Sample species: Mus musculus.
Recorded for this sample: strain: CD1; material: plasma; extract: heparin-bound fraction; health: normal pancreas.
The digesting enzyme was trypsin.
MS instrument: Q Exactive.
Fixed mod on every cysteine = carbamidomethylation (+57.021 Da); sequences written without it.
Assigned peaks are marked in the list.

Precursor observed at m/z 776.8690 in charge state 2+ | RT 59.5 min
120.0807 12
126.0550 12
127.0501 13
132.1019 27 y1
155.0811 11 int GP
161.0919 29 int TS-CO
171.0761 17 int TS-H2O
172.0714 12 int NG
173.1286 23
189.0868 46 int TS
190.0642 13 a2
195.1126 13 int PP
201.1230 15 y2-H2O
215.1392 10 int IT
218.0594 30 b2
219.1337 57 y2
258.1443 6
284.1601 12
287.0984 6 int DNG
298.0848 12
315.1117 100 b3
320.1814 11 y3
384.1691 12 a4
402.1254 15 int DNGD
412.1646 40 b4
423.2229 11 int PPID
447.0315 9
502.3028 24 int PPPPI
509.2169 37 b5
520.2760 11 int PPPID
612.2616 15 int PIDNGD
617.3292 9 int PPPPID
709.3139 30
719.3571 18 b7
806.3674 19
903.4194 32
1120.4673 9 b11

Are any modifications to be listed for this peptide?
No, nothing to report.

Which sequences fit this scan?
CGPPPPIDNGDITSL
ID confidence: secure
Could also be: n/a

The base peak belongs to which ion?
You are looking at b3 at m/z 315.1117, which corresponds to the first 3 residues (CGP), charge 1+.

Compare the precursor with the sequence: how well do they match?
The theoretical value, m/z 776.8692, yields a relative error of -0.3 ppm.

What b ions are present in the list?
b2, b3, b4, b5, b7 and b11.